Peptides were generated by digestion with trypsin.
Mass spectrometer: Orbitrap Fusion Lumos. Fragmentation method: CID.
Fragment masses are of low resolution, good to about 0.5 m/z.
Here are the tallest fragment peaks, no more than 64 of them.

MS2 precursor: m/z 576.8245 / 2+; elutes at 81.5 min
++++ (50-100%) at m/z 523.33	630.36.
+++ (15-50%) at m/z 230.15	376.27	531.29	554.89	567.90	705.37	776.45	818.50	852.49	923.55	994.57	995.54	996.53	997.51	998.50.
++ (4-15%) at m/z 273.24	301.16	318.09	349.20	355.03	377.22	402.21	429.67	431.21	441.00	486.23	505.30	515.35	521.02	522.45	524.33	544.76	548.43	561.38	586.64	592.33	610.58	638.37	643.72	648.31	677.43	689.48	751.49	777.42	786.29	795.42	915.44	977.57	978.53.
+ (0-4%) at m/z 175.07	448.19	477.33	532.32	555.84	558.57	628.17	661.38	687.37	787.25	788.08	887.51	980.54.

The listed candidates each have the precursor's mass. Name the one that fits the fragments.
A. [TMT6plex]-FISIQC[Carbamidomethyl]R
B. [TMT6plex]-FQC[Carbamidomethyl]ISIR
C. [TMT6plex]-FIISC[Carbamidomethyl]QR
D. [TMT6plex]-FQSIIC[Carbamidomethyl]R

Choose D, [TMT6plex]-FQSIIC[Carbamidomethyl]R. How many b and y ions does each candidate match? 5 for A, 6 for B, 4 for C and 11 for D.

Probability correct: 0.99
Matched peaks:
y5-H2O+: 630.36
prec-H2O++: 567.90
b5+: 818.50
b4+: 705.37
y6+: 776.45
b6+: 978.53
b1+: 377.22
y2-NH3+: 318.09
y5+: 648.31
y4+: 561.38
b2+: 505.30
b3+: 592.33
y6+ 13C: 777.42
a1+: 349.20
y3-NH3+: 431.21
a4+: 677.43
y3+: 448.19
b4-H2O+: 687.37
a2+: 477.33
y1+: 175.07